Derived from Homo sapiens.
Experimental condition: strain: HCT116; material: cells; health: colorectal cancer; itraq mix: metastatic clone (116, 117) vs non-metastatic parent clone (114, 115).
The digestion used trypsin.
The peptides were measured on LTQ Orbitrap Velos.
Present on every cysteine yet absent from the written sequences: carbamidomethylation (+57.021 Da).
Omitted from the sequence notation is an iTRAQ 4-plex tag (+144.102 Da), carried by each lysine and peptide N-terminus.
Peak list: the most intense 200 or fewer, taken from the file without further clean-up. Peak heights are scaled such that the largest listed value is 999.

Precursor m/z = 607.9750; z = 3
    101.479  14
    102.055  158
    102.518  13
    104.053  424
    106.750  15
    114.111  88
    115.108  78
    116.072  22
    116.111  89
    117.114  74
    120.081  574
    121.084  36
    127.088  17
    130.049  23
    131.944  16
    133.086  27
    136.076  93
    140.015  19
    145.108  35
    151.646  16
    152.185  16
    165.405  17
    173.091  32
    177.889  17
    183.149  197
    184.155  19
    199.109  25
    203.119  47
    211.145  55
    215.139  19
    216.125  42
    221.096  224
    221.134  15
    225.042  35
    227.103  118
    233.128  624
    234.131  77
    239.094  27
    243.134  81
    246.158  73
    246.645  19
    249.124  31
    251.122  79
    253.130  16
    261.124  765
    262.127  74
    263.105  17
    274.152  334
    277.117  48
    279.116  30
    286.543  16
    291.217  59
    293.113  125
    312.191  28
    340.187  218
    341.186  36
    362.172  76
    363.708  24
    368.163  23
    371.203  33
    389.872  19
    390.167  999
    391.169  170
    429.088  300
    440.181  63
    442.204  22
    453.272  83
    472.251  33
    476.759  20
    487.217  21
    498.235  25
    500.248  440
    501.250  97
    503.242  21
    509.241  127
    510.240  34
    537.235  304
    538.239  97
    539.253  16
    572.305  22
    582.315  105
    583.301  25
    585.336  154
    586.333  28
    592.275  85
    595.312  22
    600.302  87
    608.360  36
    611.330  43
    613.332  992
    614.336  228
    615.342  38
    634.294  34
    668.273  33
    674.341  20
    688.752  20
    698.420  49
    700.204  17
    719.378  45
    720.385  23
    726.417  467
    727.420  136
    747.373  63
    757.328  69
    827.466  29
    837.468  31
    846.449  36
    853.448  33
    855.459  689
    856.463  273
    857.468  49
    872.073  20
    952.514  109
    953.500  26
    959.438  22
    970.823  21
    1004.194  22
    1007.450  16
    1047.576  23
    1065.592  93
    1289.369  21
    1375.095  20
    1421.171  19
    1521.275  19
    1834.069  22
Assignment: EPELLEPIPYEFMA
Confidence in the match: 99%
Elemental formula: C83[13C]3H128N15[15N]O25S
Theoretical neutral mass: 1820.9028 Da
Share of listed intensity explained: 84%
From protein: Large ribosomal subunit protein eL21 (RPL21, P46778)
Protein positions: 147-160
Protein's organism: Homo sapiens
Measured neutral mass: 1820.903 Da
Residues the ladder does not order: P9-E11, M13-A14
Matched peaks: 102.055 E immonium | 104.053 M immonium | 114.111 reporter | 115.108 reporter | 116.111 reporter | 117.114 reporter | 120.081 F immonium | 121.084 F immonium M+1 | 136.076 Y immonium | 145.108 cleaved tag | 183.149 int(PI-CO) | 199.109 int(PE-CO) | 211.145 int(PI) | 215.139 int(EL-CO) | 221.096 y2 | 227.103 int(PE) | 233.128 int(PY-CO) | 234.131 int(PY-CO) M+1 | 243.134 int(EL) | 246.158 a1 | 249.124 int(EF-CO) | 251.122 int(FM-CO) | 261.124 int(PY) | 262.127 int(PY) M+1 | 274.152 b1 | 277.117 int(EF) | 279.116 int(FM) | 293.113 int(YE) | 340.187 int(PEL) | 368.163 y3 | 371.203 b2 | 390.167 int(PYE) | 391.169 int(PYE) M+1 | 440.181 int(YEF) | 453.272 int(PELL) | 472.251 a3 | 500.248 b3 | 501.250 b3 M+1 | 537.235 int(PYEF) | 538.239 int(PYEF) M+1 | 582.315 int(PELLE) | 585.336 a4 | 600.302 int(PIPYE) | 613.332 b4 | 614.336 b4 M+1 | 615.342 b4 M+2 | 668.273 int(PYEFM) | 698.420 a5 | 726.417 b5 | 727.420 b5 M+1 | 747.373 int(PIPYEF) | 757.328 y6 | 827.466 a6 | 855.459 b6 | 856.463 b6 M+1 | 857.468 b6 M+2 | 952.514 b7 | 1047.576 b8-H2O | 1065.592 b8